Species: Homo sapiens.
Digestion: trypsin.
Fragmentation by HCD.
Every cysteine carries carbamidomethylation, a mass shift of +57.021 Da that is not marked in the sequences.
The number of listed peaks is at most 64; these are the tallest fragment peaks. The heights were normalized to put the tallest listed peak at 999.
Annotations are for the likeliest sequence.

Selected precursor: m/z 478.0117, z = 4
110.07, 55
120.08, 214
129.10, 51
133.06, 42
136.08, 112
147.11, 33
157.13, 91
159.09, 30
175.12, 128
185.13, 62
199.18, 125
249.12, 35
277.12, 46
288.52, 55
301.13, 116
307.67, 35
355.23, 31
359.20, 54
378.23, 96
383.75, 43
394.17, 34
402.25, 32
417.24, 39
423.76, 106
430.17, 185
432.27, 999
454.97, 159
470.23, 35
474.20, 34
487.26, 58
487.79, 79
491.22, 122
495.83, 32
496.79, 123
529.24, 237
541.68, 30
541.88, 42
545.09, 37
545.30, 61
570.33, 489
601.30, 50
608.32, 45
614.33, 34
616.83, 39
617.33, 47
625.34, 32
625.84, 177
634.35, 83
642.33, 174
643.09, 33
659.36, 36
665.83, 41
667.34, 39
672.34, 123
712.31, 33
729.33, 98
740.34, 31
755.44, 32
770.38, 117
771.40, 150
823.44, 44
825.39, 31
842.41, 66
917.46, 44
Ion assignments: y1 (175.12); y5^2+ (355.23); y6^2+ (383.75); y7^2+ (432.27); y7^3+ (288.52); y8^2+ (496.79); y9^2+ (570.33); y10^2+ (634.35); b2 (301.13); b3 (430.17); b4 (529.24); b5 (642.33); b6 (770.38); b7 (917.46); y7-NH3^2+ (423.76); y8-H2O^2+ (487.79); y10-H2O^2+ (625.34); y10-NH3^2+ (625.84); a5 (614.33); int(FE-CO) (249.12); int(FE) (277.12); immonium H (110.07); immonium F (120.08); immonium Y (136.08)
Candidates, best first:
- YHEVLQFEPGHIKRR (99%)
Precursor error: +3.1 ppm; Share of listed intensity explained: 62%; Bonds covered: 10 of 14; Protein: Platelet-derived growth factor D (PDGFD, Q9GZP0); Species: Homo sapiens; Neutral mass: 1908.018 Da; Stretches of unproven order: Y1-H2, H11-R14